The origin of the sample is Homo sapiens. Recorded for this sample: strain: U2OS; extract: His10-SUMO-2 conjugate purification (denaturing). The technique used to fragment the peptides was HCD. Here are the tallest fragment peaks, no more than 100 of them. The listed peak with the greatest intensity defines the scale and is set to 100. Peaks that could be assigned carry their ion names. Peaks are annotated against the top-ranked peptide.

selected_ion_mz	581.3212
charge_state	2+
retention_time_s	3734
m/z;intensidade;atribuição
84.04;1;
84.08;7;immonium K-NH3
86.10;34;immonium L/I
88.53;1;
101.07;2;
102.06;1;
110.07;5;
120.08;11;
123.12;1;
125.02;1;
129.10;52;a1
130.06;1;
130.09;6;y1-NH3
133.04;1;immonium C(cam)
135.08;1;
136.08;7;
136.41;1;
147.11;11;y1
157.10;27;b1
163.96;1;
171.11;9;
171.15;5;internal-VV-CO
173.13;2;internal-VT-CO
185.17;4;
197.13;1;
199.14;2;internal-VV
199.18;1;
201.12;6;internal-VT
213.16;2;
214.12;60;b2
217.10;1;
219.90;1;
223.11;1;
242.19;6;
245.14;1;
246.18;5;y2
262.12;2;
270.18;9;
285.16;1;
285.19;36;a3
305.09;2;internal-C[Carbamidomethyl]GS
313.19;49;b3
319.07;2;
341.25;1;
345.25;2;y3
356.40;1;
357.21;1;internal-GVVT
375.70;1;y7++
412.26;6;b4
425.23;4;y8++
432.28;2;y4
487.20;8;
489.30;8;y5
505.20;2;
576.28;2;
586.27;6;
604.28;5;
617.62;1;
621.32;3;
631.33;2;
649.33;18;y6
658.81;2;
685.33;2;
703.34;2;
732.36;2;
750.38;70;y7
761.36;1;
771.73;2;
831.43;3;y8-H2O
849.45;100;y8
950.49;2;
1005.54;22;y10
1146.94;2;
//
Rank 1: [Carbamyl]-LGVVTC[Carbamidomethyl]GSVVK
Match confidence: high
Molecular formula: C49H88N14O16S | Precursor error: +4.7 ppm | Explained intensity: 81% | Backbone bonds with an ion: 10 of 10